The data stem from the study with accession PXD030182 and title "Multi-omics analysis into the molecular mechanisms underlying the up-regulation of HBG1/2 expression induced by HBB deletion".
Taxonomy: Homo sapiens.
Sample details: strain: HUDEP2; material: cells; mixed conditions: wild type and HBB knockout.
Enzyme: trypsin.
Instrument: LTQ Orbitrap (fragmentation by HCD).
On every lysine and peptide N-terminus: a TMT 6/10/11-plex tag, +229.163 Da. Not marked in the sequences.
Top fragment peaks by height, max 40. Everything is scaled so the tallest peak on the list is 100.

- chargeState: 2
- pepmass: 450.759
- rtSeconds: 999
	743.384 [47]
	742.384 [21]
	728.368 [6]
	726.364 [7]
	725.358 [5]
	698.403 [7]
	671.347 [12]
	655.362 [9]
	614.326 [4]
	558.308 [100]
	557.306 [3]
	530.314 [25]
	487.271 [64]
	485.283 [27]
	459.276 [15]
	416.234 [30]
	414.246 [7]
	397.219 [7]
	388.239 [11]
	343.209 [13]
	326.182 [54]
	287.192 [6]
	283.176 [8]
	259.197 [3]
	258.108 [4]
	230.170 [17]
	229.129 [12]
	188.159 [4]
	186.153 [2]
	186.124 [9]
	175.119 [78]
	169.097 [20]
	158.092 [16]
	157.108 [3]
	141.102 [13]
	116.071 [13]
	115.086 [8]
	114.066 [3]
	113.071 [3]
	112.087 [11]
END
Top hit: GEAAPAR
Confidence in the match: almost certain
Theoretical neutral mass: 899.5028 Da
Explained intensity: 77%
Cleavages seen: 6 of 6
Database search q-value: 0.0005
Protein's organism: Homo sapiens
Peak identities: 112.09 is immonium R-NH3, 141.10 is int. AP-CO, 157.11 is y1-H2O, 158.09 is y1-NH3, 169.10 is int. AP, 175.12 is y1, 229.13 is y2-NH3, 230.17 is cleaved tag, 259.20 is a1, 287.19 is b1, 326.18 is y3-NH3, 343.21 is y3, 388.24 is a2, 397.22 is y4-NH3, 414.25 is y4, 416.23 is b2, 459.28 is a3, 485.28 is y5, 487.27 is b3, 530.31 is a4, 558.31 is b4, 614.33 is y6, 655.36 is b5